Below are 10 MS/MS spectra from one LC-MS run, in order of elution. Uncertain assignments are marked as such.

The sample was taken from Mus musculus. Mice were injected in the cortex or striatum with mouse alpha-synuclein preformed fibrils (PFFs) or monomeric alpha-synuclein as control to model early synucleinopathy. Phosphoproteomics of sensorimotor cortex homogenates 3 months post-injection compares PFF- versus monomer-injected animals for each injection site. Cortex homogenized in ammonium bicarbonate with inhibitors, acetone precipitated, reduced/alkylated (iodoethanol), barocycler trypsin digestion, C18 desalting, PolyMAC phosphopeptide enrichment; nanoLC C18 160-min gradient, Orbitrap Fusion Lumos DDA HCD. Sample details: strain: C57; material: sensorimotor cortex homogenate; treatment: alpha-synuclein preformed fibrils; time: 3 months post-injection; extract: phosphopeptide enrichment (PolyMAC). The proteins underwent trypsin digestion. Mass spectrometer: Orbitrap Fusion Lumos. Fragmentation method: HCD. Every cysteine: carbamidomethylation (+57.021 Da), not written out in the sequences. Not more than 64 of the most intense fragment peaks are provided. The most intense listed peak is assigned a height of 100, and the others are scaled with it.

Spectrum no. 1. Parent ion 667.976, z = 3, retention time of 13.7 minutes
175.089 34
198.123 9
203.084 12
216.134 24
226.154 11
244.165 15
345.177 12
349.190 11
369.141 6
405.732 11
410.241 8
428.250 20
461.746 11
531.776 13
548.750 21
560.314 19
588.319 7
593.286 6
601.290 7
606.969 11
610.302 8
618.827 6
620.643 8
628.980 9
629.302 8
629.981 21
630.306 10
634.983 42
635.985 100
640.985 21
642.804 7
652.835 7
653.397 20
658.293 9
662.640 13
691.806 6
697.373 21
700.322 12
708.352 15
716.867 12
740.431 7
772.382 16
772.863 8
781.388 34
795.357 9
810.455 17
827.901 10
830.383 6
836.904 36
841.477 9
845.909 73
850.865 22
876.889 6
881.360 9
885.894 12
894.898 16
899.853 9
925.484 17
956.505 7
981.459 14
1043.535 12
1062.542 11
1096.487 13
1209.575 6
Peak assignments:
a7	630.306
b7	658.293
b8	795.357
Best hit: ESTPVGSHITM[Oxidation]VSADDPDK
Estimated probability: 45%
Close rivals: QGAENM[Oxidation]IQTYSNGSSKDR, 5%
More than one peptide fits the precursor and some of the fragments.
Precursor neutral mass: 2000.906 Da

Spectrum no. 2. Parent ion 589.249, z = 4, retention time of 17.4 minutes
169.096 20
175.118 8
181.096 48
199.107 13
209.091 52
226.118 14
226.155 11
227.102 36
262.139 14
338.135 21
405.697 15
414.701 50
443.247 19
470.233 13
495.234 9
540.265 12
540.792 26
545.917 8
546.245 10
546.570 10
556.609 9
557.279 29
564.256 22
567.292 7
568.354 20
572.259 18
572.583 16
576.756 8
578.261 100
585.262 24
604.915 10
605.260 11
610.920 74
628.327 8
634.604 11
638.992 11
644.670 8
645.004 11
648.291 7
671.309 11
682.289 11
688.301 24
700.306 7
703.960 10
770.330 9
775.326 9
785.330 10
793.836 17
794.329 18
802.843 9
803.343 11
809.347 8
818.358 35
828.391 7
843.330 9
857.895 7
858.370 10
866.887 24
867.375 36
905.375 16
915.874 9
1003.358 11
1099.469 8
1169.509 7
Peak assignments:
y15+++	610.920
b2-H2O	209.091
y7++	414.701
b2	227.102
y14-H3PO4++	818.358
y12-H3PO4++	688.301
y5	585.262
y15-H3PO4++	866.887
b3-H2O	338.135
y7-H2O++	405.697
y2	262.139
y4	470.233
a2	199.107
y16+++	634.604
prec+++	785.330
y15++	915.874
int PPYH	495.234
y10-NH3++	576.756
y7	828.391
y10	1169.509
Best hit: EPEPAPPYHS[Phospho]PEDSRDHADK
Estimated probability: 99%
Theoretical neutral mass: 2352.9648 Da; Bonds covered: 8 of 19; Source protein: Potassium voltage-gated channel subfamily KQT member 2 (Kcnq2, Q9Z351); Precursor neutral mass: 2352.967 Da

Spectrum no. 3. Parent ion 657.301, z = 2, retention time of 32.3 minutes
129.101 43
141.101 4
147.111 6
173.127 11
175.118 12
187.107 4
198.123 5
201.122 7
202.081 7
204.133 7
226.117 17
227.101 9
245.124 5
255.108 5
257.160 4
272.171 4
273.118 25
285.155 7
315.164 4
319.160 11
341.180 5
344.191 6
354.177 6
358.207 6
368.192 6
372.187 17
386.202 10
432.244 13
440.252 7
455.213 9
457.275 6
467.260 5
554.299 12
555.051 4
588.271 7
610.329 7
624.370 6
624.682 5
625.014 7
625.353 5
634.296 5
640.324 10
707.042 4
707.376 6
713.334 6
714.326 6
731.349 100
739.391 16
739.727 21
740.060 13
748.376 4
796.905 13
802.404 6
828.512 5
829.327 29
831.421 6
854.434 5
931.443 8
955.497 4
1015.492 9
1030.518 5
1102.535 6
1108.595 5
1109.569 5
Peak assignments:
y7-H3PO4	731.349
y7	829.327
int SGGA	273.118
y1	175.118
a2	173.127
b5	386.202
y11-H3PO4	1015.492
int SGG	202.081
b2	201.122
a5	358.207
b5-H2O	368.192
y12-H3PO4	1102.535
y6-H3PO4	634.296
b6-H2O	467.260
b4	315.164
Best hit: LSGGAVPS[Phospho]ASMTR
Estimated probability: 50%
Close rivals: LSGGAVPSAS[Phospho]MTR, 35%; LSGGAVPSASMT[Phospho]R, 15%
Too few site-determining ions to place the modification firmly.
Source protein: Protein NDRG4 (Ndrg4, Q8BTG7); Precursor neutral mass: 1312.587 Da
Another precursor seems to contribute: GVQVETISPGDGR, charge 2, m/z 657.84; its peaks: b3 285.155, y6 588.271, y8 802.404, y9 931.443

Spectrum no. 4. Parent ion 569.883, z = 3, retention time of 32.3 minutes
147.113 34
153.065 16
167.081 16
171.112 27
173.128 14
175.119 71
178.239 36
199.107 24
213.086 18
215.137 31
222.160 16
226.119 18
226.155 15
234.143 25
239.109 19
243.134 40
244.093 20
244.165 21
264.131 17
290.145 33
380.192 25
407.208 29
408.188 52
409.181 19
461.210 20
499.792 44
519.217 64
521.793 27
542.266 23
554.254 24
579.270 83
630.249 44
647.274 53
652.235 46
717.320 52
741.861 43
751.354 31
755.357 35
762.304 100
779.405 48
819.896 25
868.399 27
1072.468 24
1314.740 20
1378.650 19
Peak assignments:
y6	762.304
y1	175.119
y4	519.217
y5	647.274
b6-H3PO4	717.320
b5	652.235
y5-NH3	630.249
y2	290.145
b5-H3PO4	554.254
Best hit: QNS[Phospho]LEYMDQNDDR
Estimated probability: 95%
Theoretical neutral mass: 1706.6243 Da; Bonds covered: 6 of 12; Source protein: Hepatic and glial cell adhesion molecule (Hepacam, Q640R3); Precursor neutral mass: 1706.627 Da

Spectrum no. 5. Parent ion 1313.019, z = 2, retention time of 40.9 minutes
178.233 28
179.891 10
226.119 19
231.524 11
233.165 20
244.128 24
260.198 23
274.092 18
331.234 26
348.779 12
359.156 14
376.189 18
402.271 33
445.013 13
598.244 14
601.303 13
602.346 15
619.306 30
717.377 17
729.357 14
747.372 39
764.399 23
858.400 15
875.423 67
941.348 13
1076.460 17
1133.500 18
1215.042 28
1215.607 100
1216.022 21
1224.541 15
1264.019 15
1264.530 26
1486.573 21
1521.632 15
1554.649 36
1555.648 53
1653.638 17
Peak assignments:
b7	875.423
b6	747.372
y4	402.271
b5	619.306
prec-H3PO4++ isotope	1264.530
y3	331.234
int DK	244.128
y2	260.198
y14	1486.573
a2	233.165
int QP	226.119
b3	376.189
y11	1133.500
y10	1076.460
y7	717.377
prec-H3PO4++	1264.019
b7-NH3	858.400
y6	602.346
b6-H2O	729.357
int DKD	359.156
b5-H2O	601.303
Best hit: FIDKDQQPS[Phospho]GS[Phospho]EGEDDDAEAALK
Estimated probability: 99%
Theoretical neutral mass: 2624.0204 Da; Bonds covered: 12 of 22; Source protein: THUMP domain-containing protein 1 (Thumpd1, Q99J36); Precursor neutral mass: 2624.023 Da

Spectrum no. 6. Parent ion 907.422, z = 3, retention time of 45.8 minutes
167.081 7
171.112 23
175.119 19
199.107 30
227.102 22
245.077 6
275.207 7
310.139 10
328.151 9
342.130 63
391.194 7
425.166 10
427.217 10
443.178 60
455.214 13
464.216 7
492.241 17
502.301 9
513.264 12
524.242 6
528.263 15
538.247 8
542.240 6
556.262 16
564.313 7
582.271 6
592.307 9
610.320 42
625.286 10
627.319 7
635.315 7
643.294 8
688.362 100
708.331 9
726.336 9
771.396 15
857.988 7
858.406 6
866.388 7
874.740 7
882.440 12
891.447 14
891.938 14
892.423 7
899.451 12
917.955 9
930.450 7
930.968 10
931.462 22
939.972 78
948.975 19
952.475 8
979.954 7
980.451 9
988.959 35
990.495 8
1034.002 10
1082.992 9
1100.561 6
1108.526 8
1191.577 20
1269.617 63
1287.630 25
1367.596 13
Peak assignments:
y6	688.362
y17-H3PO4++	939.972
y11-H3PO4	1269.617
int PED	342.130
b4	443.178
int PPEGTK	610.320
y17++	988.959
b2	199.107
a2	171.112
int PE	227.102
y1	175.119
y4	492.241
b5	556.262
a5	528.263
y7-H3PO4	771.396
y16-H3PO4++	891.447
int PEDI	455.214
y11	1367.596
y8-H3PO4	899.451
int PEGTK	513.264
b4-H2O	425.166
b6-H2O	625.286
y19-H3PO4++	1034.002
b3-H2O	310.139
b3	328.151
b7-H2O	726.336
y19++	1082.992
y17-NH3++	980.451
b5-H2O	538.247
b6	643.294
y18-H3PO4++	990.495
y3	391.194
y11-H3PO4++	635.315
y17-H2O++	979.954
int ED	245.077
Best hit: TPEDISTPPEGTKPCLQT[Phospho]PVTSER
Estimated probability: 99%
Theoretical neutral mass: 2719.2412 Da; Bonds covered: 11 of 23; Source protein: Ankyrin-2 (Ank2, Q8C8R3); Precursor neutral mass: 2719.244 Da

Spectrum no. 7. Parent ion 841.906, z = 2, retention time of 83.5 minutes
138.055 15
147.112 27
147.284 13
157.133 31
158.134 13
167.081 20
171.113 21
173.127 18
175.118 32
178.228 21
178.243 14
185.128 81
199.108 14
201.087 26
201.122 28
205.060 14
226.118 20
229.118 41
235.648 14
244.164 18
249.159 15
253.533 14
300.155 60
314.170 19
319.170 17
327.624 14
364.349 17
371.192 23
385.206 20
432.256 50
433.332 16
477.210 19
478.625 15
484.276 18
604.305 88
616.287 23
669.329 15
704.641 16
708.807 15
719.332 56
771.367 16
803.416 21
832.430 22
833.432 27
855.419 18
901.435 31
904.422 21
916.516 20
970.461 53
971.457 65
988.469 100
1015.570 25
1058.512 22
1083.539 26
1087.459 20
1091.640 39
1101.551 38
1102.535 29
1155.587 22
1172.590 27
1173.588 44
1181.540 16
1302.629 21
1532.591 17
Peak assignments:
y10-H3PO4	988.469
y6	604.305
b2	185.128
int AVE	300.155
y7	719.332
y4	432.256
y11-H3PO4	1101.551
y1	175.118
y9-H3PO4	901.435
a2	157.133
y12-H3PO4	1172.590
int AVEA	371.192
int EAL	314.170
b5	484.276
y3	319.170
Best hit: LAVEALSS[Phospho]LDGDLSGR
Estimated probability: 90%
Close rivals: LAVEALS[Phospho]SLDGDLSGR, 10%
Too few site-determining ions to place the modification firmly.
Theoretical neutral mass: 1681.7924 Da; Bonds covered: 7 of 15; Source protein: Creatine kinase B-type (Ckb, Q04447); Precursor neutral mass: 1681.797 Da

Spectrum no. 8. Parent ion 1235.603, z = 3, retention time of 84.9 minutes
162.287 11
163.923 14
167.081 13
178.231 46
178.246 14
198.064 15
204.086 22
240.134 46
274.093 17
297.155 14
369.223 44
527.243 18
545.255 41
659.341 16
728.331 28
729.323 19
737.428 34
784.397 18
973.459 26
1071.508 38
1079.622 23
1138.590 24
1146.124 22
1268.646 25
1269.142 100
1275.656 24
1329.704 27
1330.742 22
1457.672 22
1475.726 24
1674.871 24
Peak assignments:
y3	369.223
b5	545.255
y7	737.428
y13	1329.704
y24++	1268.646
y16	1674.871
y11	1079.622
b5-H2O	527.243
Best hit: SAEKELSSAVS[Phospho]PPNLHSDTPTFSYASLAGPTIPPR
Estimated probability: 40%
Close rivals: SAEKELSS[Phospho]AVSPPNLHSDTPTFSYASLAGPTIPPR, 10%; SAEKELS[Phospho]SAVSPPNLHSDTPTFSYASLAGPTIPPR, 5%
Too few site-determining ions to place the modification firmly.
Precursor neutral mass: 3703.787 Da

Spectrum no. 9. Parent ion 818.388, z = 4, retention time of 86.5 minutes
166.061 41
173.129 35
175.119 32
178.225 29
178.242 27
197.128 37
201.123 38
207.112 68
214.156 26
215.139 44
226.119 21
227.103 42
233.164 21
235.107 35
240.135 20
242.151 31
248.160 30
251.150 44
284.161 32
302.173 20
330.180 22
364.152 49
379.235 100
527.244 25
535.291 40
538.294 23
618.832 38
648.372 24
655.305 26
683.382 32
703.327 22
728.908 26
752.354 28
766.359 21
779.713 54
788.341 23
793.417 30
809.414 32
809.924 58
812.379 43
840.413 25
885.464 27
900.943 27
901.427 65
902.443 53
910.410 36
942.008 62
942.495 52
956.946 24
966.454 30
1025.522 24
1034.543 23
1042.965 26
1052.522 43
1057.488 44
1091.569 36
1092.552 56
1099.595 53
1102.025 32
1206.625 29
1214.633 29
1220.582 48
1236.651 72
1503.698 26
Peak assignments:
a2	207.112
y17++	942.008
b3	364.152
y20-H3PO4++	1091.569
b2	235.107
y1	175.119
y14++	793.417
y13++	728.908
y18++	1025.522
Best hit: AYEAVSIEQDDS[Phospho]PSLELGRDHSFIATIAR
Estimated probability: 55%
Close rivals: AYEAVS[Phospho]IEQDDSPSLELGRDHSFIATIAR, 30%
Too few site-determining ions to place the modification firmly.
Source protein: Leucine-rich repeat transmembrane neuronal protein 4 (Lrrtm4, Q80XG9); Precursor neutral mass: 3269.523 Da

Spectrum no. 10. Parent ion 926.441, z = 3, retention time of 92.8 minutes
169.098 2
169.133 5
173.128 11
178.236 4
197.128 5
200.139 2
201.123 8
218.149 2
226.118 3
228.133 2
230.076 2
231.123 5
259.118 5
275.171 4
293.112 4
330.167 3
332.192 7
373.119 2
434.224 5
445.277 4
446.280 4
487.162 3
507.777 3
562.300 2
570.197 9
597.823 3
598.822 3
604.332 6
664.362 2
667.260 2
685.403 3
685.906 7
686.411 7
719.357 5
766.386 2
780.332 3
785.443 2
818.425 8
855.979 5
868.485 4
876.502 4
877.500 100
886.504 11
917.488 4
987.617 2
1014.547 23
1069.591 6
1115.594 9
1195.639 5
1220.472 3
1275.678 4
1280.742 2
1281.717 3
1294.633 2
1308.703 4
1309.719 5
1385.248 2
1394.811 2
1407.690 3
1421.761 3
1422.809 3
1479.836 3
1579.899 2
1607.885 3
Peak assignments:
y10	1014.547
a2	173.128
y11	1115.594
b2	201.123
y8	818.425
y6	604.332
y7	719.357
y4	434.224
y9	917.488
int PCDN	487.162
b3	330.167
y10++	507.777
int PCD	373.119
Best hit: SLEPCDNT[Phospho]PIIDNITPVVDGISAEK
Estimated probability: 85%
Theoretical neutral mass: 2776.2878 Da; Bonds covered: 9 of 24; Precursor neutral mass: 2776.301 Da